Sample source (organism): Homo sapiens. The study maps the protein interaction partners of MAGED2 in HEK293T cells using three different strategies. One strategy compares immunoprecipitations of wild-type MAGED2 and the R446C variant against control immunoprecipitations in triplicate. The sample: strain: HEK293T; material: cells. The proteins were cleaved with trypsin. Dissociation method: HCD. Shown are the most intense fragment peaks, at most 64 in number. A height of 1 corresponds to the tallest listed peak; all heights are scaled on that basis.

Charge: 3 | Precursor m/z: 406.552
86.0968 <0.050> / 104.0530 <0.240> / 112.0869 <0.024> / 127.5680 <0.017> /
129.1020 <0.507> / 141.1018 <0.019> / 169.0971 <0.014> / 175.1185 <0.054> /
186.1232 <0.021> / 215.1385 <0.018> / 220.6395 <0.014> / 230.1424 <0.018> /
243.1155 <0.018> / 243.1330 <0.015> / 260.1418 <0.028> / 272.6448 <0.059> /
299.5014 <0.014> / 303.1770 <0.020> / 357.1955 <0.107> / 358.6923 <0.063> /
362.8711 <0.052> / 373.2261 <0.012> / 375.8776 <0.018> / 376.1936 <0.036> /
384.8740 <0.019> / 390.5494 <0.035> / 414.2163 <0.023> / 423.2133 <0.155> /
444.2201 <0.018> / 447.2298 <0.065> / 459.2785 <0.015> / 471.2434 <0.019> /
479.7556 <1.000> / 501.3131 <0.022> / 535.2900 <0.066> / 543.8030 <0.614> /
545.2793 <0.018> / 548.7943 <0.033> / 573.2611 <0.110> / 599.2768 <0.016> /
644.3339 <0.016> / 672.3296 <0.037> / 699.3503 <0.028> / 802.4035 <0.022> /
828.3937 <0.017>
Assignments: y1 = 175.1185; y2 = 303.1770; y3 = 459.2785; y3++ = 230.1424; y5++ = 358.6923; y6++ = 423.2133; y7++ = 479.7556; y8++ = 543.8030; y8+++ = 362.8711; b2 = 260.1418; b3 = 373.2261; y5-NH3 = 699.3503; y6-NH3 = 828.3937; y7-NH3++ = 471.2434; y8-NH3++ = 535.2900; b2-NH3 = 243.1155; internal LE-CO = 215.1385; internal LE = 243.1330; imm. L/I = 86.0968; imm. M = 104.0530; imm. R-NH3 = 112.0869
Leading candidate: MKLEQERQR (0.99)
Molecular formula: C49H88N18O16S | Bonds covered: 7 of 8